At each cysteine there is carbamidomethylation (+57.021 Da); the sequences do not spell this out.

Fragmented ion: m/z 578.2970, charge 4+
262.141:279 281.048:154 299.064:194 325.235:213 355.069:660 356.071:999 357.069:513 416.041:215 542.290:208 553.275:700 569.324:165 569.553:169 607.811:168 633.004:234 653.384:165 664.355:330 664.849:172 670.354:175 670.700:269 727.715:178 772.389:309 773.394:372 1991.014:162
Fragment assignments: 262.141 = y2; 542.290 = y9++; 607.811 = y10++; 664.355 = y11++; 772.389 = y13++; 727.715 = y19+++; 553.275 = b5-H2O
Matches:
#1 EGDLRPVSELMEHTLDLLDK: high, 90%
Mods: none
Formula: C99H164N26O35S
Matched intensity: 31%
Cleavages seen: 6 of 19
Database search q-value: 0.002
Neutral mass: 2309.159 Da
Stretches of unproven order: G2-V7, S8-E9, E12-L18, D19-K20

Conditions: Taxonomy: Myxococcus xanthus. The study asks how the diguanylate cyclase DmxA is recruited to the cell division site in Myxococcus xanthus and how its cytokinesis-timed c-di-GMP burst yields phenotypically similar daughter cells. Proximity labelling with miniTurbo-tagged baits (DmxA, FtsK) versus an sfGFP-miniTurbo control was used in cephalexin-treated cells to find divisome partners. Conditions of this sample: material: cells; treatment: biotin 100 µM and cephalexin 35 µg/ml; time: 4 h; medium: 1% CTT liquid medium; extract: streptavidin enrichment of biotinylated proteins, on-bead tryptic digest. Proteins were proteolysed with trypsin. Which instrument and fragmentation? Orbitrap Exploris 480 and HCD.